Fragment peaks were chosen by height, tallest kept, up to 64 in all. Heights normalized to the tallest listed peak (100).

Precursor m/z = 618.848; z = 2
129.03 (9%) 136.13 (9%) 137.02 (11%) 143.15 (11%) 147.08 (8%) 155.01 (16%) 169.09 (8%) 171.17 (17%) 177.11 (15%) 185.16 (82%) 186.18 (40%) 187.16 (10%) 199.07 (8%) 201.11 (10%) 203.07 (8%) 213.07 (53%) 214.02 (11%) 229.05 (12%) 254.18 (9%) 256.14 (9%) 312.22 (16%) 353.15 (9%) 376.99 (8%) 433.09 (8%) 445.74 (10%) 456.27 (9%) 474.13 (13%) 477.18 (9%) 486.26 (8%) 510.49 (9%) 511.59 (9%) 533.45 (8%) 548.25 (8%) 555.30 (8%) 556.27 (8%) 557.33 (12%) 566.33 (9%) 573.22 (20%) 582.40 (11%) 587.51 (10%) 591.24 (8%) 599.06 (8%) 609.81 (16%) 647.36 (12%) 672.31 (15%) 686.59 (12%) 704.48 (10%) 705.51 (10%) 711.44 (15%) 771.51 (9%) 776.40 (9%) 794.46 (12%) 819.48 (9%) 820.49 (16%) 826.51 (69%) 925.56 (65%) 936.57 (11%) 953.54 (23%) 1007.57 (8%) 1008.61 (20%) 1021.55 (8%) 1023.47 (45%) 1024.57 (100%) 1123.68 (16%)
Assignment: LVVVDENDVVK[Label:13C(6)15N(2)]
Estimated probability: 99%
Next best: none
Formula: C48[13C]6H93N11[15N]2O19
Monoisotopic mass: 1235.6853 Da
Intensity explained: 42%
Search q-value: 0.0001
Precursor neutral mass: 1235.681 Da
Marked peaks: 254.18 y2, 582.40 y5, 711.44 y6, 826.51 y7, 925.56 y8, 1024.57 y9, 1123.68 y10, 213.07 b2, 312.22 b3, 1007.57 y9-NH3, 185.16 a2, 609.81 p-H2O^2+

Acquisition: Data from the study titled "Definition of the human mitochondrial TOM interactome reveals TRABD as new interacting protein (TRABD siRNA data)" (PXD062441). Species sampled: Homo sapiens. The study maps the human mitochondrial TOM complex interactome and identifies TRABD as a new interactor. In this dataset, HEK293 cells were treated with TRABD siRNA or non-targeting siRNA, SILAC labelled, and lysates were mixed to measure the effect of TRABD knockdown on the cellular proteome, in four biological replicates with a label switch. Experimental condition: strain: HEK293 Flp-In T-REx; material: whole cell lysate; medium: SILAC DMEM high glucose with 10% dialyzed FBS; time: 72 h after siRNA transfection; silac mix: TRABD siRNA versus non-targeting siRNA. The peptides result from digestion with trypsin. The spectra come from Orbitrap Ascend, and fragmentation was by HCD. Fragment m/z values are accurate only to about 0.5.